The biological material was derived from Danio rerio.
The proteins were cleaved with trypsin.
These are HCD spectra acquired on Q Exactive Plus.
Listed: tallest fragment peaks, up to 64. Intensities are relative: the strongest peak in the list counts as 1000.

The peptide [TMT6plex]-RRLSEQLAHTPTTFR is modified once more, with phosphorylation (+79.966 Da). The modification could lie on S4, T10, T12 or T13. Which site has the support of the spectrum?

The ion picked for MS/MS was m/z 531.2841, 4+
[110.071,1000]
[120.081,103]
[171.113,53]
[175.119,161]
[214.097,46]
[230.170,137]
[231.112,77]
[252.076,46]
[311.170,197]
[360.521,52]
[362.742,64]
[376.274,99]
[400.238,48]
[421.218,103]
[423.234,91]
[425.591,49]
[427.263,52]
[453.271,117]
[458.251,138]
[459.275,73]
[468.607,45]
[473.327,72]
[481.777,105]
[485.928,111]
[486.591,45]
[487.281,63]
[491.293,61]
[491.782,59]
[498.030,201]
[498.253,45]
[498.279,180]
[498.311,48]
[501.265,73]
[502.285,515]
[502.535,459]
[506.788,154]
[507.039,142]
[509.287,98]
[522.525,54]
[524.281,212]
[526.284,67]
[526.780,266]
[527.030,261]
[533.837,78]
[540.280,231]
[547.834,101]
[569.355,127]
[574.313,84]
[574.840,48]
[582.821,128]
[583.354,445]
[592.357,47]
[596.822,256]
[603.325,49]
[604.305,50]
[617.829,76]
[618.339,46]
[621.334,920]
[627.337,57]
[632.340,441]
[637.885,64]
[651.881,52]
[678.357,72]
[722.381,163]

S4 bears the modification, and the peptide is [TMT6plex]-RRLS[Phospho]EQLAHTPTTFR. Fits S4, not T10: b6^2+ at 540.280, b7^2+ at 596.822 and b8^2+ at 632.340. Ion(s) b7^2+ at 596.822, y5 at 621.334 and b8^2+ at 632.340: match for S4, no match for T12. Take b7^2+ at 596.822, y5 at 621.334 and b8^2+ at 632.340: this evidence fits S4 and not T13.

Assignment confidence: 0.99
Ion assignments: {"110.071": "immonium H", "120.081": "immonium F", "175.119": "y1", "230.170": "intact tag", "311.170": "y5^2+", "360.521": "b6^3+", "362.742": "b4-98^2+", "421.218": "y7-18^2+", "423.234": "y3", "427.263": "b5-98^2+", "491.293": "b6-98^2+", "501.265": "b10^3+", "506.788": "p-98^4+", "507.039": "p-98^4+ 13C", "524.281": "y4", "526.780": "p-18^4+", "527.030": "p-17^4+", "540.280": "b6^2+", "547.834": "b7-98^2+", "583.354": "b8-98^2+", "596.822": "b7^2+", "603.325": "y5-18", "604.305": "y5-17", "621.334": "y5", "632.340": "b8^2+", "651.881": "b9-98^2+", "722.381": "y6"}